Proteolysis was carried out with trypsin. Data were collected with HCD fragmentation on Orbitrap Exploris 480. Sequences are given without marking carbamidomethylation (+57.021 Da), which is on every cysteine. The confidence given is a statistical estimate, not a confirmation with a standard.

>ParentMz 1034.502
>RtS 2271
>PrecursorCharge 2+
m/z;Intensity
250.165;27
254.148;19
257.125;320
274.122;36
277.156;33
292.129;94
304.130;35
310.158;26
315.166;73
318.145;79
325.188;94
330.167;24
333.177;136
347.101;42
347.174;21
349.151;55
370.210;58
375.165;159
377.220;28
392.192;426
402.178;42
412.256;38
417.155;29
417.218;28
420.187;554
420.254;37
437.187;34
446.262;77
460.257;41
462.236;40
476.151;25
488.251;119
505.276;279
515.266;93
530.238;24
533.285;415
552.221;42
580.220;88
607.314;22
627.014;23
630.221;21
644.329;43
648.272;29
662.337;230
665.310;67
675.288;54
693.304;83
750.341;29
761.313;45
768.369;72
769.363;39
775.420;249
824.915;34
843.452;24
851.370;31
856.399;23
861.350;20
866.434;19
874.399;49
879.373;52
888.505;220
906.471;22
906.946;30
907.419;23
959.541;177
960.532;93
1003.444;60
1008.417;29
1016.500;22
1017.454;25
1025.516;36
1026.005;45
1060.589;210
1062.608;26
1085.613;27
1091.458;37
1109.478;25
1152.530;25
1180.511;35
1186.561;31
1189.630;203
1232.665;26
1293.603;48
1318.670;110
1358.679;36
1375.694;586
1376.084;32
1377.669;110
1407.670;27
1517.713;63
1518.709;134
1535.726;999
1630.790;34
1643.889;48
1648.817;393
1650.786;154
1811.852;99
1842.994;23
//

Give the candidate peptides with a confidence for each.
{"GAGAYICGEETALLESLEGK": 0.99}

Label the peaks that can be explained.
b4 at 257.13; int. IC at 274.12; int. YI at 277.16; int. GAY at 292.13; y3-18 at 315.17; int. LES at 330.17; y3 at 333.18; int. CGE at 347.10; a5 at 392.19; b5-18 at 402.18; b5 at 420.19; int. YIC at 437.19; y4 at 446.26; b6-18 at 515.27; y6-18 at 644.33; y6 at 662.34; a7 at 665.31; b7-18 at 675.29; b7 at 693.30; y14^2 at 768.37; y7 at 775.42; y15^2 at 824.92; a9 at 851.37; b9-18 at 861.35; b9 at 879.37; y8 at 888.51; y9 at 959.54; b10 at 1008.42; y10 at 1060.59; b11-18 at 1091.46; b12 at 1180.51; y11 at 1189.63; y12 at 1318.67; y13-17 at 1358.68; y13 at 1375.69; b15-18 at 1517.71; y14-17 at 1518.71; b15 at 1535.73; y15-18 at 1630.79; y15 at 1648.82; y16 at 1811.85

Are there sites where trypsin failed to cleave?
There are none.

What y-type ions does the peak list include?
y3, y4, y6, y7, y8, y9, y10, y11, y12, y13, y14, y15 and y16.

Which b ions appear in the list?
b4, b5, b7, b9, b10, b12 and b15.